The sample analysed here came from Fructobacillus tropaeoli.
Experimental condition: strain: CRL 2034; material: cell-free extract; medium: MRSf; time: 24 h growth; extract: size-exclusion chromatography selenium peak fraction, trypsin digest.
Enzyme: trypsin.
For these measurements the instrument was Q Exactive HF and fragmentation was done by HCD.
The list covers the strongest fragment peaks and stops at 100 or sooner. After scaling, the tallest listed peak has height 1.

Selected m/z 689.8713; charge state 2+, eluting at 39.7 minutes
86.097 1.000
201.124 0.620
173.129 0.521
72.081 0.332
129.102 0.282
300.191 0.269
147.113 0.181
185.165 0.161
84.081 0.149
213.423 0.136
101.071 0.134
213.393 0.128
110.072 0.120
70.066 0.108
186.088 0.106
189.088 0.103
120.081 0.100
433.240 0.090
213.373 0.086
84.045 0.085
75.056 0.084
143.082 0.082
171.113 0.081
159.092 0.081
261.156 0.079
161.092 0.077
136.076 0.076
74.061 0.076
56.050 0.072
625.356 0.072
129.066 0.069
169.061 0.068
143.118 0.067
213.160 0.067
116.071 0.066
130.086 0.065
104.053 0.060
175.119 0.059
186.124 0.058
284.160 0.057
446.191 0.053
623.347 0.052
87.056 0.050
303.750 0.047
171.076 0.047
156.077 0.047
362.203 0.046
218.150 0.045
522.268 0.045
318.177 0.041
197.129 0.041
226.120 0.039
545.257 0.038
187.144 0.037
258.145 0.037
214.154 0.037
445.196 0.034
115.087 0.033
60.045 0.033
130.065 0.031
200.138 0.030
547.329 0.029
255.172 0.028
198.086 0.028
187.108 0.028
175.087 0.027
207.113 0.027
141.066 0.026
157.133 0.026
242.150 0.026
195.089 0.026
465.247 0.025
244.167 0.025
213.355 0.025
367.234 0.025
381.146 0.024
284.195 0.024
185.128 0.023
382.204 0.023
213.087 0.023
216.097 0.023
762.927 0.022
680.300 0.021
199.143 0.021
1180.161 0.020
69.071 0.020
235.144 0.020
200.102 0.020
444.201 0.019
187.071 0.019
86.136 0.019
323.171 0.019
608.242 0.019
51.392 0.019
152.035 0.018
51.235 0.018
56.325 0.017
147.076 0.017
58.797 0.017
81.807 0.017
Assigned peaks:
147.113: y_1
261.156: y_2
318.177: y_3
465.247: y_4
522.268: y_5
201.124: b_2
300.191: b_3
129.102: y_1-H2O
130.086: y_1-NH3
74.061: a_1
173.129: a_2
101.071: internal AG-CO
129.066: internal AG
157.133: internal IA-CO
161.092: internal TS-CO
171.076: internal TS-H2O
185.128: internal IA
185.165: internal VI-CO
186.088: internal NA
189.088: internal TS
199.143: internal VV
213.160: internal VI
284.195: internal VIA
60.045: imm(S)
72.081: imm(V)
84.081: imm(K-NH3)
86.097: imm(L/I)
87.056: imm(N)
120.081: imm(F)
Best candidate: TVVIATSNAGFGNK
Conf.: 0.99
Modified residues: none | Formula: C60H99N17O20 | Error: +2.0 ppm | Taxon: Fructobacillus tropaeoli | Specificity: one end was not made by the enzyme | Stretches of unproven order: T1-V2, I4-A9